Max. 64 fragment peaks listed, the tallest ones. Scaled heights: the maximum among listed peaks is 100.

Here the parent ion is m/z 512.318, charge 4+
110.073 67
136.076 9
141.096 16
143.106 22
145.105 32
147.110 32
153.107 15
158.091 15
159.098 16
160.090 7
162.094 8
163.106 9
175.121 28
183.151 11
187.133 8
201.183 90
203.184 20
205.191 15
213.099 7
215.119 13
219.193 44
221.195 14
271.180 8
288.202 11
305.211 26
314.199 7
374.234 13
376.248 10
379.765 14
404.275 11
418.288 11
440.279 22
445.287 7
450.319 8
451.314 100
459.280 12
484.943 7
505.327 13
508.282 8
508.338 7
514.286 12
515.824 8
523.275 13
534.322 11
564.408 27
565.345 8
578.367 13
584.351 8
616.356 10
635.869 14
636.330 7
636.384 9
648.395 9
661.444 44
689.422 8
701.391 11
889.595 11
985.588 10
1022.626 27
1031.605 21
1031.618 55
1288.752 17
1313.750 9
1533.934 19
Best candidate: (itraq8)-LRETLNISGPPLK(itraq8)
Posterior probability: 0.99
Other candidates: none
Modifications: an iTRAQ 8-plex tag on the N-terminus and an iTRAQ 8-plex tag on K13
Molecular formula: C78[13C]14H160N24[15N]2O25
Calculated mass: 2045.2458 Da
Explained intensity: 26%
Cleavages seen: 6 of 12
Species: Homo sapiens
Stretches of unproven order: L1-L5, I7-G9
Annotation:
451.314 y1
564.408 y2
661.444 y3
379.765 y4++
565.345 y8++
1031.618 b6
1288.752 b9
635.869 b9-H2O++
305.211 whole tag

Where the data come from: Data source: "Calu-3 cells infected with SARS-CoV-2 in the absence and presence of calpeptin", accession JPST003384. Species sampled: Homo sapiens. Sample details: strain: Calu-3; material: cells. Protein cleavage by trypsin. The measurements were made on TripleTOF 5600.